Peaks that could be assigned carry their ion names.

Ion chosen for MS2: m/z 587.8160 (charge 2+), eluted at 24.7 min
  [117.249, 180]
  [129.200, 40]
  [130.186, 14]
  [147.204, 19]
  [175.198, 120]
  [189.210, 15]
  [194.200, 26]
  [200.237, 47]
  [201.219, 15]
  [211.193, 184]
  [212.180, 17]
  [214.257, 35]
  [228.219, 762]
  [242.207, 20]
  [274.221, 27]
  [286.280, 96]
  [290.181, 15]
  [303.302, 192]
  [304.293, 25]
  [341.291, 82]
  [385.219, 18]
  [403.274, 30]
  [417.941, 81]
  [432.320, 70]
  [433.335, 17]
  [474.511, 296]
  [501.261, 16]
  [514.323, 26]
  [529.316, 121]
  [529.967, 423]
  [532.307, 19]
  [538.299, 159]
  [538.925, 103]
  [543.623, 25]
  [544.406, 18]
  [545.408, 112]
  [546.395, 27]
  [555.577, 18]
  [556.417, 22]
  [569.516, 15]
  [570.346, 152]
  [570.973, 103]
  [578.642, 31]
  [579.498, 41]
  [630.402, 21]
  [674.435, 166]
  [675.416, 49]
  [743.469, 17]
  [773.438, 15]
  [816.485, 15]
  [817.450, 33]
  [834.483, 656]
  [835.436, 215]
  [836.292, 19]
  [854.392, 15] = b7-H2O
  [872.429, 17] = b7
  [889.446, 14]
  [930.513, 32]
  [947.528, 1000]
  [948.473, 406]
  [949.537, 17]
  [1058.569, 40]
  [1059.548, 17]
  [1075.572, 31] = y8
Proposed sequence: VQIC[Carbamidomethyl]ELEKR
Certainty: highly likely
Mods: carbamidomethylation on C4 | Monoisotopic mass: 1173.6176 Da | Precursor error: -0.1 ppm | Bonds covered: 2 of 8 | Observed mass: 1173.617 Da | Residues the ladder does not order: Q2-E7, K8-R9

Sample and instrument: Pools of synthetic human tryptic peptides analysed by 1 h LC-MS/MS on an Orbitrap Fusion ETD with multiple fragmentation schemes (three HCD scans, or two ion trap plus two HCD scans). Conditions of this sample: run type: standard. Fragmentation = HCD. Sample: chemically synthesised peptides.